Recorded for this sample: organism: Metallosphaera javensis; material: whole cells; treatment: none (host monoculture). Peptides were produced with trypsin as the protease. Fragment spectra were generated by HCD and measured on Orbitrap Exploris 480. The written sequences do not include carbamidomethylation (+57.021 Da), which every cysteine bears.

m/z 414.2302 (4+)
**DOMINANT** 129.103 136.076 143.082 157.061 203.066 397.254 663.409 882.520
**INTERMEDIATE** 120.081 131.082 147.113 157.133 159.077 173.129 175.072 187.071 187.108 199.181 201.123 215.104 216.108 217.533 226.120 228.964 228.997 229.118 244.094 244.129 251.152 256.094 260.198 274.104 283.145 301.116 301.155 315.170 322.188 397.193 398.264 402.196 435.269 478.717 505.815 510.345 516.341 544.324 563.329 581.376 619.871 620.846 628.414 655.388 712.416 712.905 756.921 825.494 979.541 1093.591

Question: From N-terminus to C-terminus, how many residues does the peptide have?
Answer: Peptide length = 16 residues.

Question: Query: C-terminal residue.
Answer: Lysine, symbol K.

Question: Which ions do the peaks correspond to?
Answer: 147.11 is y1 +K | 260.20 is y2 +I | 397.25 is y3 +H | 510.35 is y4 +I | 581.38 is y5 +A | 712.42 is y6 +M | 825.49 is y7 +L | 882.52 is y8 +G | 505.82 is y9^2 +K | 563.33 is y10^2 +D | 619.87 is y11^2 +L | 655.39 is y12^2 +A | 712.91 is y13^2 +D | 143.08 is b2 +AA | 129.10 is y1-H2O | 256.09 is int. ASD-H2O | 274.10 is int. ASD | 322.19 is int. AIH

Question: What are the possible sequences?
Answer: AASDALDKGLMAIHIK
Est. probability: 0.99

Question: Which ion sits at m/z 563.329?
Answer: Ion: y10^2. m/z: 563.329. Corresponds to the last 10 residues (DKGLMAIHIK), charge 2+.

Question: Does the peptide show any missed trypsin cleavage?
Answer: Yes, 1: after K8.

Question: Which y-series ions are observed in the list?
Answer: y1, y2, y3, y4, y5, y6, y7, y8, y9, y10, y11, y12 and y13.